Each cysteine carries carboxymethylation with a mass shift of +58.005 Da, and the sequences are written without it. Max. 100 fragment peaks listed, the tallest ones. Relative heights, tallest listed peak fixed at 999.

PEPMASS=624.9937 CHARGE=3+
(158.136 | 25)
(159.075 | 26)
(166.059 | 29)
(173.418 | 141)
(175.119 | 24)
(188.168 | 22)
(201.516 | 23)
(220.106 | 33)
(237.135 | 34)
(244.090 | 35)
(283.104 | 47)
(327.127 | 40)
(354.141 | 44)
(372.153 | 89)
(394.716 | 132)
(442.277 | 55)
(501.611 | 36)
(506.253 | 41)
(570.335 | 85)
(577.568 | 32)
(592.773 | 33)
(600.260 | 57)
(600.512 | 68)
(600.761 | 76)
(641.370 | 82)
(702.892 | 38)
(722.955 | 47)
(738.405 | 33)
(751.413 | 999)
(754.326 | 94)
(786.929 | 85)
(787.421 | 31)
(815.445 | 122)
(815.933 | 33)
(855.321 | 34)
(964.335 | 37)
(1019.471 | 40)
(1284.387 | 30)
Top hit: GDAGAPGERGPPGLAGAPGLR (high, 90%)
PTMs: none; Mass error: -0.5 ppm; Bonds covered: 8 of 20; Residues whose order the peaks leave open: G1-A3, G7-L14, G16-A17, P18-L20
Matched peaks: 751.413 is y16²⁺, 815.445 is y18²⁺, 372.153 is b5, 786.929 is y17²⁺, 570.335 is y6, 641.370 is y7, 442.277 is y4, 283.104 is b4-H2O, 354.141 is b5-H2O, 702.892 is y15²⁺, 244.090 is b3, 175.119 is y1

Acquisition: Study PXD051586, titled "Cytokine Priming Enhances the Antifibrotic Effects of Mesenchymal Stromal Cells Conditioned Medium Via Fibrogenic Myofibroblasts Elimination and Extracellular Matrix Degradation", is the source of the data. The biological material was derived from Homo sapiens. Sample details: strain: adipose-derived mesenchymal stromal cells; material: conditioned medium; treatment: none (resting); extract: proteins retained on 3 kDa filter. The digestion used trypsin. Instrument used: Orbitrap Fusion.